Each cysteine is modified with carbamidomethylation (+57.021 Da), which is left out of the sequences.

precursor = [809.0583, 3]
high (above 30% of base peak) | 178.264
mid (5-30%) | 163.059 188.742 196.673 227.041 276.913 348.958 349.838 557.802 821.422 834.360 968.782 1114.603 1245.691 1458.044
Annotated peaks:
821.422,y7
1114.603,y10
557.802,y10++
Likeliest peptide: SQEDPYLSIYDPPVPDFAIMK (60%)
Observed mass: 2424.153 Da

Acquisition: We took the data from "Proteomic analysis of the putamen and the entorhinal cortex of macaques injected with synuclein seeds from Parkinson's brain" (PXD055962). Sample conditions: organism: Papio (baboon). The protein sample was treated with trypsin for digestion. Acquired on Orbitrap Fusion Lumos with HCD.